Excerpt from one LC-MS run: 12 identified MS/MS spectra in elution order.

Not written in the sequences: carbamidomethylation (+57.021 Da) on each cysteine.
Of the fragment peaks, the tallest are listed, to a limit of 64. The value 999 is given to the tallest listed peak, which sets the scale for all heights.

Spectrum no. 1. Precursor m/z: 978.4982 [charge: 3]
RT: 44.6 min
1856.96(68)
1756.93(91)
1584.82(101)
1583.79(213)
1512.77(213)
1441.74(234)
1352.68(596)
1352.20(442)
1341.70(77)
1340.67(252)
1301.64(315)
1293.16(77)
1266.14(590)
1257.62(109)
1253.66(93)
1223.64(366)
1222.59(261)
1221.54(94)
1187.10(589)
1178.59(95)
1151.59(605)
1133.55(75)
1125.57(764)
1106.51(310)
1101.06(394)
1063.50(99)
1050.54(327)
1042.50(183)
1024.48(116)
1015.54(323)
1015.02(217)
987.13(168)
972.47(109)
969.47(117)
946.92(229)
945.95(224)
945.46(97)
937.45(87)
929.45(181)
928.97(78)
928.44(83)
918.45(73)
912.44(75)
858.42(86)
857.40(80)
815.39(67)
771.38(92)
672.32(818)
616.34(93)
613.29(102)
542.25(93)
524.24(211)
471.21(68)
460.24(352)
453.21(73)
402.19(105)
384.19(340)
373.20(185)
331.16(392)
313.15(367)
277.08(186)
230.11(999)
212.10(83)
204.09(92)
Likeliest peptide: TQTASAATTAATTTAAATSKPVASVPDSPEK as its M+1 isotope
Reliability: very high, 99%
Modified residues: none
Matched intensity: 69%
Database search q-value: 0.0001
Organism: Nasonia vitripennis
Annotation: 373.20: y(3) +PEK, 460.24: y(4) +S, 672.32: y(6) +PD, 771.38: y(7) +V, 858.42: y(8) +S, 929.45: y(9) +A, 1125.57: y(11) +PV, 1253.66: y(12) +K, 1340.67: y(13) +S, 1441.74: y(14) +T, 1512.77: y(15) +A, 1583.79: y(16) +A, 1856.96: y(19) +TTA, 928.97: y(19)^2, 1015.02: y(21)^2 +AT, 1050.54: y(22)^2 +A, 1101.06: y(23)^2 +T, 1151.59: y(24)^2 +T, 1187.10: y(25)^2 +A, 1266.14: y(27)^2 +SA, 1301.64: y(28)^2 +A, 1352.20: y(29)^2 +T, 230.11: b(2) +TQ, 331.16: b(3) +T, 402.19: b(4) +A, 912.44: y(9)-17, 1178.59: y(25)-17^2, 1257.62: y(27)-17^2, 1293.16: y(28)-17^2, 212.10: b(2)-18, 313.15: b(3)-18, 384.19: b(4)-18, 471.21: b(5)-18, 542.25: b(6)-18, 613.29: b(7)-18, 815.39: b(9)-18, 972.47: parent-17^3

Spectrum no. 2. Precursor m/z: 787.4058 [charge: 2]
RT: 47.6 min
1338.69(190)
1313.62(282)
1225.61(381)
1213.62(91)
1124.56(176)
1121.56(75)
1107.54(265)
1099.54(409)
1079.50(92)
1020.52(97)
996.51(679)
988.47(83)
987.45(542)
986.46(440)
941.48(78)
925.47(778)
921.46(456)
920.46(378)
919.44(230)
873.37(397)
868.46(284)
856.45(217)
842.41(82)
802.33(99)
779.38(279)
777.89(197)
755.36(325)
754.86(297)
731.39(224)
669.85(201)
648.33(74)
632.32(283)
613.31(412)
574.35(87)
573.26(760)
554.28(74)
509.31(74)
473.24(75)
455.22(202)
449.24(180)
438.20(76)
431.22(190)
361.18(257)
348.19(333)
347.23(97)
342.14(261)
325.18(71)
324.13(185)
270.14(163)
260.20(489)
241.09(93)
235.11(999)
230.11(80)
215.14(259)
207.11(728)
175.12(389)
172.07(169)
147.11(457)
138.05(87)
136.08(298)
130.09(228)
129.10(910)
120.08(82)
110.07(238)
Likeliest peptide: SFLTQAGHVNEELK as its M+1 isotope
Reliability: very high, 99%
Modified residues: none
Matched intensity: 54%
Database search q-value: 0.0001
Organism: Nasonia vitripennis
Annotation: 147.11: y(1) +K, 260.20: y(2) +L, 632.32: y(5) +NEE, 731.39: y(6) +V, 868.46: y(7) +H, 925.47: y(8) +G, 996.51: y(9) +A, 1124.56: y(10) +Q, 1225.61: y(11) +T, 613.31: y(11)^2, 1338.69: y(12) +L, 669.85: y(12)^2, 235.11: b(2) +SF, 348.19: b(3) +L, 449.24: b(4) +T, 648.33: b(6) +QA, 842.41: b(8) +GH, 941.48: b(9) +V, 1313.62: b(12) +NEE, 129.10: y(1)-18, 130.09: y(1)-17, 1107.54: y(10)-17, 554.28: y(10)-17^2, 431.22: b(4)-18, 207.11: a(2), 215.14: int LT, 230.11: int TQ, 110.07: immonium H, 120.08: immonium F

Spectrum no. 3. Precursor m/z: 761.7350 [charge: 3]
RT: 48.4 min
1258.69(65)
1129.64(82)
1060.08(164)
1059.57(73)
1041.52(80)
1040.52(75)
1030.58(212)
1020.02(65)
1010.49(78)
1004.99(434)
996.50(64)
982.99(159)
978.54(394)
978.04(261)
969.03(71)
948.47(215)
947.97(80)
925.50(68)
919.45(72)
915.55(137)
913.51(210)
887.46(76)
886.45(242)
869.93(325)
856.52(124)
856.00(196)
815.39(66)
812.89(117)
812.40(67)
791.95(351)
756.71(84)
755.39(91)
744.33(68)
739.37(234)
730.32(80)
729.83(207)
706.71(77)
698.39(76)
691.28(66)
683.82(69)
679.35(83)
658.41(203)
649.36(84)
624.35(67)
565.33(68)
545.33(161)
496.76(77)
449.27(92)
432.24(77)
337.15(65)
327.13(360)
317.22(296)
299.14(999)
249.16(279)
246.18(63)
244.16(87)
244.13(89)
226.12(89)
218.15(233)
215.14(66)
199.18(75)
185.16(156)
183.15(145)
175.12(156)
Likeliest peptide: YYEDKPVKEVDEKLIDVAK as its M+2 isotope
Reliability: very high, 99%
Modified residues: none
Matched intensity: 54%
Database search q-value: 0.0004
Organism: Nasonia vitripennis
Annotation: 218.15: y(2) +AK, 317.22: y(3) +V, 432.24: y(4) +D, 545.33: y(5) +I, 658.41: y(6) +L, 915.55: y(8) +EK, 1030.58: y(9) +D, 1129.64: y(10) +V, 565.33: y(10)^2, 1258.69: y(11) +E, 791.95: y(14)^2 +PVK, 856.00: y(15)^2 +K, 913.51: y(16)^2 +D, 978.04: y(17)^2 +E, 1059.57: y(18)^2 +Y, 327.13: b(2) +YY, 683.82: b(11)^2, 812.40: b(13)^2 +EK, 982.99: b(16)^2 +LID, 449.27: y(8)-18^2, 969.03: y(17)-18^2, 299.14: a(2), 755.39: parent-17^3, 244.13: int DK, 812.89: b(13)^2 M+1, 978.54: y(17)^2 M+1, 1060.08: y(18)^2 M+1

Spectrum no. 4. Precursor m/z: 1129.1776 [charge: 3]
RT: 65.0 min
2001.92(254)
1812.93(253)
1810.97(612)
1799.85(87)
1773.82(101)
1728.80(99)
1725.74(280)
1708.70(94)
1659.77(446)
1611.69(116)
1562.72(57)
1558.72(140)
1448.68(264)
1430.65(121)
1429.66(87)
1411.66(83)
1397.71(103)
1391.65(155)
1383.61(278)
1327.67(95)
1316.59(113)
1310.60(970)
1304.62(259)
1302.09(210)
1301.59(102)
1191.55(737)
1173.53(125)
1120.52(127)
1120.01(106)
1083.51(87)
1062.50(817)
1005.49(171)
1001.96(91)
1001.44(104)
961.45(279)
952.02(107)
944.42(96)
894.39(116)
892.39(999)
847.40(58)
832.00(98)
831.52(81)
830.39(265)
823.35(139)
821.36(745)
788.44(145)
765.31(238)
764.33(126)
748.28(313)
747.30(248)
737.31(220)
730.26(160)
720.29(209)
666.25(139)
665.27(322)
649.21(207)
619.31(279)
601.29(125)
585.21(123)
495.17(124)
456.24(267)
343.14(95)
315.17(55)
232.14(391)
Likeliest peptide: YTDDNGVPTEKYPMNPNGSIEGIAGVCSADGR as its M+1 isotope
Reliability: very high, 99%
Modified residues: only the fixed ones
Matched intensity: 74%
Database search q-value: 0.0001
Organism: Nasonia vitripennis
Annotation: 232.14: y(2) +GR, 665.27: y(6), 764.33: y(7) +V, 821.36: y(8) +G, 892.39: y(9) +A, 1005.49: y(10) +I, 1062.50: y(11) +G, 1191.55: y(12) +E, 1304.62: y(13) +I, 1391.65: y(14) +S, 1448.68: y(15) +G, 1562.72: y(16) +N, 1659.77: y(17) +P, 830.39: y(17)^2, 1773.82: y(18) +N, 2001.92: y(20) +PM, 1001.44: y(20)^2, 1310.60: y(25)^2, 495.17: b(4), 666.25: b(6) +NG, 765.31: b(7) +V, 1383.61: b(12), 1611.69: b(14) +PM, 1725.74: b(15) +N, 1173.53: y(12)-18, 1430.65: y(15)-18, 944.42: y(19)-17^2, 1301.59: y(25)-18^2, 649.21: b(6)-17, 747.30: b(7)-18, 748.28: b(7)-17, 1708.70: b(15)-17, 1302.09: b(25)-18^2, 737.31: a(7), 343.14: int PMN, 456.24: int PTEK, 619.31: int PTEKY

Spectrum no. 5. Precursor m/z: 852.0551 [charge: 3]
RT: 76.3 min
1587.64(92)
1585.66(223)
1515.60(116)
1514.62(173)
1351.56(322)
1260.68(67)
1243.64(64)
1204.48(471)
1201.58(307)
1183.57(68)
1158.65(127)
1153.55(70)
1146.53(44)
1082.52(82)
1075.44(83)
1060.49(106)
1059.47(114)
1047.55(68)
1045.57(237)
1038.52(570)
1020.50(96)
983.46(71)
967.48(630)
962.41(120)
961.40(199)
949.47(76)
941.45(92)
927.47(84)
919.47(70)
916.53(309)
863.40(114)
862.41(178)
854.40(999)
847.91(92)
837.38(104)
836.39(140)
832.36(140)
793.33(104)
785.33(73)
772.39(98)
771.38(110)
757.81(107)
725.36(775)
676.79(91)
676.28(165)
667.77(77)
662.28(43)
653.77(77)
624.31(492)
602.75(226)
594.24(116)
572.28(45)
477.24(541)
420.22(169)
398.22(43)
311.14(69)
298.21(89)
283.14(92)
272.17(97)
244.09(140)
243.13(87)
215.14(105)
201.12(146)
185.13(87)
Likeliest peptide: GGEATRMEENEFYAIETFGSTGR as its M+2 isotope
Reliability: very high, 99%
Modified residues: none
Matched intensity: 71%
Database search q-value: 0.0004
Organism: Nasonia vitripennis
Annotation: 420.22: y(4), 477.24: y(5) +G, 624.31: y(6) +F, 725.36: y(7) +T, 854.40: y(8) +E, 967.48: y(9) +I, 1038.52: y(10) +A, 1201.58: y(11) +Y, 244.09: b(3) +GGE, 572.28: b(6) +ATR, 832.36: b(8) +ME, 961.40: b(9) +E, 1075.44: b(10) +N, 1204.48: b(11) +E, 602.75: b(11)^2, 1351.56: b(12) +F, 676.28: b(12)^2, 1514.62: b(13) +Y, 757.81: b(13)^2, 1585.66: b(14) +A, 793.33: b(14)^2, 836.39: y(8)-18, 949.47: y(9)-18, 1020.50: y(10)-18, 1183.57: y(11)-18, 594.24: b(11)-17^2, 667.77: b(12)-17^2, 185.13: int AI, 215.14: int IE-28, 243.13: int IE, 283.14: int FY-28, 311.14: int FY

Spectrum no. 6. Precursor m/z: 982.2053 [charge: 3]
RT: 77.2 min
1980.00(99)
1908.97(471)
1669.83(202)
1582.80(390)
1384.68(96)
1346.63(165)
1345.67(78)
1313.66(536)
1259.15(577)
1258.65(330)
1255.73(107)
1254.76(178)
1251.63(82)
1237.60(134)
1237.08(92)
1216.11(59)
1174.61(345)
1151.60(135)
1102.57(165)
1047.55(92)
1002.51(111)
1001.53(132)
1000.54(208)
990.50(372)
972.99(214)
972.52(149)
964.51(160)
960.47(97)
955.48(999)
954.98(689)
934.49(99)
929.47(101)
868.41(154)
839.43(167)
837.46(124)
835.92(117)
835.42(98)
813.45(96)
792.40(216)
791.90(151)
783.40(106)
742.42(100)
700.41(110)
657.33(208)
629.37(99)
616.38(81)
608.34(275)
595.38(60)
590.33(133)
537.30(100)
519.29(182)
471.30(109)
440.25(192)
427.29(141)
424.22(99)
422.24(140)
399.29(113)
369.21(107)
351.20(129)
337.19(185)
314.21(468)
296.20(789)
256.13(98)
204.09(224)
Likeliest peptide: ISLLPAPASIAPAASPTAPTDYHAAAAAVAR as its M+2 isotope
Reliability: high, 90%
Modified residues: none
Matched intensity: 68%
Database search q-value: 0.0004
Annotation: 629.37: y(7), 700.41: y(8) +A, 837.46: y(9) +H, 1000.54: y(10) +Y, 1313.66: y(13) +PTD, 657.33: y(13)^2, 1384.68: y(14) +A, 1582.80: y(16) +PT, 791.90: y(16)^2, 1669.83: y(17) +S, 835.42: y(17)^2, 1908.97: y(20) +PAA, 954.98: y(20)^2, 1980.00: y(21) +A, 990.50: y(21)^2, 1174.61: y(25)^2, 1258.65: y(27)^2 +PA, 314.21: b(3) +ISL, 427.29: b(4) +L, 595.38: b(6) +PA, 783.40: y(16)-17^2, 296.20: b(3)-18, 1255.73: b(14)-18, 399.29: a(4), 256.13: int PAS, 337.19: int PAPA, 369.21: int PASI, 424.22: int PAPAS, 440.25: int PASIA, 792.40: y(16)^2 M+1, 835.92: y(17)^2 M+1, 955.48: y(20)^2 M+1, 1259.15: y(27)^2 M+1

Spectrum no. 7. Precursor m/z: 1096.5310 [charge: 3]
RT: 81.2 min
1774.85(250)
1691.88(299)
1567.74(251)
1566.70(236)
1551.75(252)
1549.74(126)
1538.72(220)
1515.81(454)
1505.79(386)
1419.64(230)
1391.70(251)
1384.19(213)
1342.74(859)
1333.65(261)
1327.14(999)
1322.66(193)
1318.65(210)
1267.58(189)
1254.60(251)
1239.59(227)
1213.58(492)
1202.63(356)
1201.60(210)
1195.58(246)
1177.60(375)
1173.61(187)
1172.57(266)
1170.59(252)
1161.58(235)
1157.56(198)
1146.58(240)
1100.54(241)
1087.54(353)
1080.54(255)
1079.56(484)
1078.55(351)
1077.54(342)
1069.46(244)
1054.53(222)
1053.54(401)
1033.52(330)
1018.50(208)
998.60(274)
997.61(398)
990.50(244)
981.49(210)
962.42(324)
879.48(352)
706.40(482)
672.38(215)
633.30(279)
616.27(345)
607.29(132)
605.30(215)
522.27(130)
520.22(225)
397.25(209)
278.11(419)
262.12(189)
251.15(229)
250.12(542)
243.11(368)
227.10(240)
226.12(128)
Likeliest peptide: NYGGQLPEIDYTGADWYPVITKYEDHIK as its M+2 isotope
Reliability: high, 90%
Modified residues: none
Matched intensity: 32%
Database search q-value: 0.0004
Organism: Nasonia vitripennis
Annotation: 397.25: y(3) +HIK, 1033.52: y(8), 1342.74: y(11) +PVI, 1505.79: y(12) +Y, 1691.88: y(13) +W, 1018.50: y(17)^2, 1157.56: y(19)^2 +DY, 1327.14: y(22)^2 +PEI, 278.11: b(2) +NY, 520.22: b(5) +GGQ, 633.30: b(6) +L, 1318.65: y(22)-17^2, 616.27: b(6)-17, 250.12: a(2), 605.30: a(6), 243.11: int GGQ

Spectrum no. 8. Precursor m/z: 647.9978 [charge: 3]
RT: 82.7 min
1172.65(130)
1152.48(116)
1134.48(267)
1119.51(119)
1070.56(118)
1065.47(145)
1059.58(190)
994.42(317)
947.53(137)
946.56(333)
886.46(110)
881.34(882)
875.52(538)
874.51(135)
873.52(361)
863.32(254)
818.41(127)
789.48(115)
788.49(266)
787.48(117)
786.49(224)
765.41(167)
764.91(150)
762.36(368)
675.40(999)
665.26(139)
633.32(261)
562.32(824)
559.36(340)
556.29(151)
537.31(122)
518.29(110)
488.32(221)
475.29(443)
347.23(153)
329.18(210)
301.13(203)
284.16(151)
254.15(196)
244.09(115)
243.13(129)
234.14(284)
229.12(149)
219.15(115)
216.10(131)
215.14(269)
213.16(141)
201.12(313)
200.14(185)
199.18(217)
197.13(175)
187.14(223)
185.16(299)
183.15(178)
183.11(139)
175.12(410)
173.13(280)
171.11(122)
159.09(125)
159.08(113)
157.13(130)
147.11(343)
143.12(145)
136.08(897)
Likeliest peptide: YHNSYSEIASLISGALSK as its M+2 isotope
Reliability: very high, 99%
Modified residues: none
Matched intensity: 54%
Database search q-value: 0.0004
Organism: Nasonia vitripennis
Annotation: 147.11: y(1) +K, 234.14: y(2) +S, 347.23: y(3) +L, 475.29: y(5) +GA, 562.32: y(6) +S, 675.40: y(7) +I, 788.49: y(8) +L, 875.52: y(9) +S, 946.56: y(10) +A, 301.13: b(2) +YH, 665.26: b(5) +NSY, 881.34: b(7) +SE, 994.42: b(8) +I, 1065.47: b(9) +A, 1152.48: b(10) +S, 201.12: y(4)-17^2, 863.32: b(7)-18, 1134.48: b(10)-18, 159.08: int AS, 215.14: int EI-28, 216.10: int SGA, 243.13: int EI, 329.18: int ISGA, 136.08: immonium Y

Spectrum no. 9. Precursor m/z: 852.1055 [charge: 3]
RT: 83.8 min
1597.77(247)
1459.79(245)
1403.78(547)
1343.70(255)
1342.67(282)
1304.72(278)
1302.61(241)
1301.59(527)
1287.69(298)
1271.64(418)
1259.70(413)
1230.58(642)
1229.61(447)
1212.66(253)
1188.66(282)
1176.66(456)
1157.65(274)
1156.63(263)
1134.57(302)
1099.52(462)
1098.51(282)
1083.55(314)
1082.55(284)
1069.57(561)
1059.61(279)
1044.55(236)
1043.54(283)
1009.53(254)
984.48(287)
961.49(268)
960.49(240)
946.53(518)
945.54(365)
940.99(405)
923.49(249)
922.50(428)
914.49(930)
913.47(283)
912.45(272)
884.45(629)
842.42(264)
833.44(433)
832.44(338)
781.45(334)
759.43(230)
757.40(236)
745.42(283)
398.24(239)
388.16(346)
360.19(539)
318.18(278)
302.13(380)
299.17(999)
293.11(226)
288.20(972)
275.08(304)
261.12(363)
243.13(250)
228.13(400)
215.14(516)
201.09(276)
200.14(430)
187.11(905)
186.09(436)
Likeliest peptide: SVVCNLLGLANDDIFYENLKQK as its M+1 isotope
Reliability: high, 90%
Modified residues: only the fixed ones
Matched intensity: 15%
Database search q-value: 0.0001
Annotation: 759.43: y(6), 922.50: y(7) +Y, 1069.57: y(8) +F, 1597.77: y(13), 884.45: y(15)^2 +GL, 940.99: y(16)^2 +L, 1134.57: y(19)^2 +CNL, 187.11: b(2) +SV

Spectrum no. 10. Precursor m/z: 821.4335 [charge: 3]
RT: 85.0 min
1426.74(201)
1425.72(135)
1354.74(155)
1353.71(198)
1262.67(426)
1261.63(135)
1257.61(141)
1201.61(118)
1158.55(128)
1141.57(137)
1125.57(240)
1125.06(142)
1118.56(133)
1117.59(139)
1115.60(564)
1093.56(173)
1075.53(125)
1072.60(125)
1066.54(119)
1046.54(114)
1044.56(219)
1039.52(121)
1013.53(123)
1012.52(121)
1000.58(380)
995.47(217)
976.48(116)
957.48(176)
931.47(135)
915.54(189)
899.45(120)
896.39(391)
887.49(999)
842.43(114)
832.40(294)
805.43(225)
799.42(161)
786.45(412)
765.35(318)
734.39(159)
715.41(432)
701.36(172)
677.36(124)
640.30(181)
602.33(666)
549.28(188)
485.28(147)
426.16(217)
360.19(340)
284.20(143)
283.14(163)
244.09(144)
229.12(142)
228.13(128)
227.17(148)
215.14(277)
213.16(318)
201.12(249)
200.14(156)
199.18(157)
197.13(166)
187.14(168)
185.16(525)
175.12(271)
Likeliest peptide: LVADGVLDVKDIDIVMSEGLGM(ox)R as its M+1 isotope
Reliability: high, 90%
Modified residues: oxidation on M22
Matched intensity: 24%
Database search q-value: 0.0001
Organism: Nasonia vitripennis
Annotation: 175.12: y(1) +R, 549.28: y(5), 765.35: y(7) +SE, 896.39: y(8) +M, 995.47: y(9) +V, 1125.06: y(21)^2, 213.16: b(2) +LV, 284.20: b(3) +A, 1353.71: b(13), 677.36: b(13)^2, 485.28: y(5)-64, 832.40: y(8)-64, 931.47: y(9)-64, 185.16: a(2)

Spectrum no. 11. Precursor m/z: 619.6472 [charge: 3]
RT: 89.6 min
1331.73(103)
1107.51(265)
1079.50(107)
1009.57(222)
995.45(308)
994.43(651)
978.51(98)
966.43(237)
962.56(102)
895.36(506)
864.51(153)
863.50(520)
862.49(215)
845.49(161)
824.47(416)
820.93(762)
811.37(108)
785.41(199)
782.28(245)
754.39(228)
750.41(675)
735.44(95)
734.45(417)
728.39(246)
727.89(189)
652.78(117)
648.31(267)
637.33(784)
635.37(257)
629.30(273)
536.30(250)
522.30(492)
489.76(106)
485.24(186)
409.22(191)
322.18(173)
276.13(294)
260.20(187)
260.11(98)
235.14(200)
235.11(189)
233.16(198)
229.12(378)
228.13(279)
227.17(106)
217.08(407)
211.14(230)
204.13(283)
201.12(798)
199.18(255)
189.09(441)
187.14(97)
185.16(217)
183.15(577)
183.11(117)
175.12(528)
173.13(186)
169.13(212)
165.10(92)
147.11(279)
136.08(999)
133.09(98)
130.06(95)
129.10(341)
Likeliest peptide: SEADEEVLVILDLYAR + a sodium ion in place of a proton (+21.982 Da) (site open)
Reliability: high, 90%
Organism: Nasonia vitripennis
Annotation: 175.12: y(1) +R, 409.22: y(3) +YA, 522.30: y(4) +L, 637.33: y(5) +D, 750.41: y(6) +L, 863.50: y(7) +I, 962.56: y(8) +V, 727.89: y(12)^2, 785.41: y(13)^2 +D, 820.93: y(14)^2 +A, 217.08: b(2) +SE, 782.28: b(7), 895.36: b(8) +L, 994.43: b(9) +V, 1107.51: b(10) +I, 845.49: y(7)-18, 189.09: a(2), 966.43: a(9), 199.18: int IL-28, 201.12: int EV-28, 227.17: int IL, 229.12: int EV, 235.11: int YA, 136.08: immonium Y, 728.39: y(12)^2 M+1

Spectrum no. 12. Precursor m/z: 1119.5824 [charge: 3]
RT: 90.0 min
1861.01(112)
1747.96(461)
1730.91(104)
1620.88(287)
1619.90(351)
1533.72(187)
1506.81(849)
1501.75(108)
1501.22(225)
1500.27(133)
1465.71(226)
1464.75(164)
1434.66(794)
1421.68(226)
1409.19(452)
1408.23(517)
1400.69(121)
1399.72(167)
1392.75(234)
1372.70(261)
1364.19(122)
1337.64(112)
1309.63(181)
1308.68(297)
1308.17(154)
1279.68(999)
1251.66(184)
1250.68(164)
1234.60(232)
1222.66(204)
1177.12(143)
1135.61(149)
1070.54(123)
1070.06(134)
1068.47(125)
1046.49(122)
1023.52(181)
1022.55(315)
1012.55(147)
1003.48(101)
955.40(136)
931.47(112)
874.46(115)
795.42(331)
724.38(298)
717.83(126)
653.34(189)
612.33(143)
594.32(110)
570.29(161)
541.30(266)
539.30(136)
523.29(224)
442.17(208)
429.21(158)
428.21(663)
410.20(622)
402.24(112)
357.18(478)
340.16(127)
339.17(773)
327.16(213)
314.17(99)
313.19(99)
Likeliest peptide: EVQALAEDFLTDYIQINIGSLNLAANHNIR as its M+1 isotope
Reliability: very high, 99%
Modified residues: none
Matched intensity: 67%
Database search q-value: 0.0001
Organism: Nasonia vitripennis
Annotation: 402.24: y(3) +NIR, 539.30: y(4) +H, 653.34: y(5) +N, 724.38: y(6) +A, 795.42: y(7) +A, 1022.55: y(9) +NL, 1135.61: y(10) +L, 1222.66: y(11) +S, 1279.68: y(12) +G, 1392.75: y(13) +I, 1506.81: y(14) +N, 1619.90: y(15) +I, 1747.96: y(16) +Q, 1861.01: y(17) +I, 1012.55: y(18)^2 +Y, 1070.06: y(19)^2 +D, 1177.12: y(21)^2 +LT, 1250.68: y(22)^2 +F, 1308.17: y(23)^2 +D, 1372.70: y(24)^2 +E, 1408.23: y(25)^2 +A, 1464.75: y(26)^2 +L, 1500.27: y(27)^2 +A, 357.18: b(3) +EVQ, 428.21: b(4) +A, 541.30: b(5) +L, 612.33: b(6) +A, 1003.48: b(9) +EDF, 1730.91: y(16)-17, 1364.19: y(24)-17^2, 1399.72: y(25)-17^2, 339.17: b(3)-18, 410.20: b(4)-18, 523.29: b(5)-18, 594.32: b(6)-18, 313.19: int QAL, 314.17: int LAE, 1308.68: y(23)^2 M+1

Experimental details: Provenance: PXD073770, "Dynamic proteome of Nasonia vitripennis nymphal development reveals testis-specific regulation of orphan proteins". organism=Nasonia vitripennis. Proteins were digested with trypsin. Instrument used: Q Exactive HF.